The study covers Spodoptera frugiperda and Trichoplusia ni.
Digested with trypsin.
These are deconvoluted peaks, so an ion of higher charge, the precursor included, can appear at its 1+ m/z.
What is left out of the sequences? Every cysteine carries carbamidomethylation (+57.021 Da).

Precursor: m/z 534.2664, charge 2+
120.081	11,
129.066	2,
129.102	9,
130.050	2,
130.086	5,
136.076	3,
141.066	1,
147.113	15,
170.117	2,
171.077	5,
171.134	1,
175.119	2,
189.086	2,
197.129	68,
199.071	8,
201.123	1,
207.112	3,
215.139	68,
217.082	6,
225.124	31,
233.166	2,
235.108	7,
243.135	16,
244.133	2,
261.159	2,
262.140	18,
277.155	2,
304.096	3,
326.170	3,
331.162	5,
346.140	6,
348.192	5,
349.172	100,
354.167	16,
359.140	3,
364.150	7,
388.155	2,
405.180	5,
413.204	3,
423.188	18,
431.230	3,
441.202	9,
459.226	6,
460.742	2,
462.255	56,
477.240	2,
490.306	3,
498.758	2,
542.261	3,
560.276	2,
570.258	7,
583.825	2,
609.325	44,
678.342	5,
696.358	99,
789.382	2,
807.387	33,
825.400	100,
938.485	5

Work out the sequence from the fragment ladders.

In neutral form, the 2+ precursor at m/z 534.2664 has a mass of 1066.518 Da.

y series, read from the C-terminus, starting from water plus a proton (19.018):
y1 147.113: +128.095 = K
y2 262.140: +115.027 = D
y3 349.172: +87.032 = S
y4 462.255: +113.083 = L/I
y5 609.325: +147.070 = F
y6 696.358: +87.033 = S
y7 825.400: +129.042 = E
y8 938.485: +113.085 = L/I
Last y -> MH+ (whole peptide): 129.04 = E

The matched peptide is ELESFISDK, calculated mass 1066.518 Da. The mass differences alone cannot distinguish L from I.

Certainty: secure
Peak identities: [(120.081, "Imm-F"), (129.102, "y1-H2O"), (130.086, "y1-NH3"), (147.113, "y1"), (189.086, "int ES-CO"), (199.071, "int ES-H2O"), (201.123, "int IS"), (207.112, "int SF-CO"), (215.139, "a2"), (217.082, "int ES"), (225.124, "b2-H2O"), (233.166, "int FI-CO"), (235.108, "int SF"), (243.135, "b2"), (244.133, "y2-H2O"), (261.159, "int FI"), (262.140, "y2"), (331.162, "y3-H2O"), (346.140, "int ESF-H2O"), (348.192, "int SFI"), (349.172, "y3"), (354.167, "b3-H2O"), (364.150, "int ESF"), (413.204, "y7++"), (441.202, "b4-H2O"), (460.742, "y8-H2O++"), (462.255, "y4"), (609.325, "y5"), (678.342, "y6-H2O"), (696.358, "y6"), (807.387, "y7-H2O"), (825.400, "y7"), (938.485, "y8")]